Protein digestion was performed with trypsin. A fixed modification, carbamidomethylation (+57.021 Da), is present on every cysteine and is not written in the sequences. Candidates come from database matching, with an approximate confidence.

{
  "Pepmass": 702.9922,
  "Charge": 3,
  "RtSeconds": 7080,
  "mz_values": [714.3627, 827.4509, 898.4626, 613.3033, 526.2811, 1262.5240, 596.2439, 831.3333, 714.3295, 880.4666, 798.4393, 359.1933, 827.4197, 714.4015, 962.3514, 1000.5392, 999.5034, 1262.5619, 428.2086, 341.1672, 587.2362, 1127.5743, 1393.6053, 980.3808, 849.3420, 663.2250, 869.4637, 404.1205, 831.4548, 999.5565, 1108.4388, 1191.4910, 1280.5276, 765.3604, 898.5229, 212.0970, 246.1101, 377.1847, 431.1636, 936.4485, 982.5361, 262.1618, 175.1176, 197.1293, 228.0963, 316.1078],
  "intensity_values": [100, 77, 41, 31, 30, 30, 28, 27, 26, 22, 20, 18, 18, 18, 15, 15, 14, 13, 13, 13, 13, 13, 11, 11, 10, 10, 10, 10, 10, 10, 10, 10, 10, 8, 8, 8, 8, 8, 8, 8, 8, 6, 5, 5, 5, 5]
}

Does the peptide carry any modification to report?
No, nothing to report.

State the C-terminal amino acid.
Arginine, symbol R.

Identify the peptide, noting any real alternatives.
SGTISCNEMQTALTSFGFR (99%)

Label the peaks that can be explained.
- y6, 714.3627
- y7, 827.4509
- y8, 898.4626
- y5, 613.3033
- y4, 526.2811
- b12-H2O, 1262.5240
- b8-H2O, 831.3333
- y8-H2O, 880.4666
- b4, 359.1933
- b5-H2O, 428.2086
- y10, 1127.5743
- b13, 1393.6053
- b9, 980.3808
- b8, 849.3420
- int CNE, 404.1205
- b10, 1108.4388
- b11-H2O, 1191.4910
- b12, 1280.5276
- b3, 246.1101
- y1, 175.1176
- b3-H2O, 228.0963

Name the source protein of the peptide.
Programmed cell death protein 6 (D915_010217, A0A4E0RQI5), residues 100 to 118.